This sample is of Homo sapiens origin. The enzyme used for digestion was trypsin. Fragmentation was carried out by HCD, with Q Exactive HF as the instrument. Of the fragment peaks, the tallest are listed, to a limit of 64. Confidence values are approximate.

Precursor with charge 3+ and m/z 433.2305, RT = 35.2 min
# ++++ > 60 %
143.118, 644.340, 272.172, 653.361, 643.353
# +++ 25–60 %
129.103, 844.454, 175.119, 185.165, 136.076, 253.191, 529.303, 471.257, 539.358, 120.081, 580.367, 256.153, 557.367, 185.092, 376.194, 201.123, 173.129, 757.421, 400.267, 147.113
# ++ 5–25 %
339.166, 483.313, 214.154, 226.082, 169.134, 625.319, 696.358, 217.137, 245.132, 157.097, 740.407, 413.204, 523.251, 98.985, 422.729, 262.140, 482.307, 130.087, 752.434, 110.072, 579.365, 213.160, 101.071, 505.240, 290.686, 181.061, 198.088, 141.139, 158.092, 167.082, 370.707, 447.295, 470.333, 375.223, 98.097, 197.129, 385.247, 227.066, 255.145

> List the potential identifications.
QDLPSLDEKPR, 99%

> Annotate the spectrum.
| m/z | ion |
|---|---|
| 175.119 | y1 |
| 272.172 | y2 |
| 400.267 | y3 |
| 644.340 | y5 |
| 757.421 | y6 |
| 844.454 | y7 |
| 422.729 | y7^2 |
| 471.257 | y8^2 |
| 158.092 | y1-NH3 |
| 255.145 | y2-NH3 |
| 256.153 | y4-H2O^2 |
| 226.082 | b2-H2O |
| 227.066 | b2-NH3 |
| 339.166 | b3-H2O |
| 523.251 | b5-H2O |
| 101.071 | a1 |
| 413.204 | internal DLPS |